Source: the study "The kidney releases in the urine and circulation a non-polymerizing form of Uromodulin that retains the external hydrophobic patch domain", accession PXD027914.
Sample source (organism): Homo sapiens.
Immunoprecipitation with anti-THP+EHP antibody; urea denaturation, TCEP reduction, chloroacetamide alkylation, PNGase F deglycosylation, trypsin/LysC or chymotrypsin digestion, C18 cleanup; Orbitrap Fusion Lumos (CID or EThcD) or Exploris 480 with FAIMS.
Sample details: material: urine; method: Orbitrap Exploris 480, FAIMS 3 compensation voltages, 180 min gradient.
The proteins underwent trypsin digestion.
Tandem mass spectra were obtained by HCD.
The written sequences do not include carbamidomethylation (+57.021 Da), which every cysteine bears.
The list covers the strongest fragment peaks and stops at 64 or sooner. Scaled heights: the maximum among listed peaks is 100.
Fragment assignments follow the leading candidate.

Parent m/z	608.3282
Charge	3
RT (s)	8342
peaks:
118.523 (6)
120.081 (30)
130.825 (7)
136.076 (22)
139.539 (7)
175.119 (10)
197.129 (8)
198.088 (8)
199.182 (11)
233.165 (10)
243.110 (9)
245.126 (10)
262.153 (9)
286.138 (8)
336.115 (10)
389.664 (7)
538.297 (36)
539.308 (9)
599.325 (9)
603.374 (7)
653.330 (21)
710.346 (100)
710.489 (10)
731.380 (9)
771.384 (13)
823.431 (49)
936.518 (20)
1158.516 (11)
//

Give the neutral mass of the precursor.
1821.963 Da, from (m/z − 1.00728) × 3.

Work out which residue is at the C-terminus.
R (arginine).

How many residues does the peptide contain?
17 residues in total.

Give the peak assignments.
- 175.12: y1
- 262.15: y2
- 538.30: y4
- 653.33: y5
- 710.35: y6
- 823.43: y7
- 936.52: y8
- 731.38: b7
- 245.13: y2-NH3
- 599.33: b6-NH3
- 233.17: a2
- 243.11: NGA internal
- 286.14: LDG internal
- 120.08: immonium F
- 136.08: immonium Y

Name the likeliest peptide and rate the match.
FLNGALDGVILGDYLSR [confident]

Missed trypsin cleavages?
Missed sites: 0.

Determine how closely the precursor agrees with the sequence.
Theory gives m/z 608.3281; the error is then +0.1 ppm.

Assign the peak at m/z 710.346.
Peak at m/z 710.346, assigned y6: the last 6 residues (GDYLSR), charge 1+.

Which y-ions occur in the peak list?
y1, y2, y4, y5, y6, y7 and y8.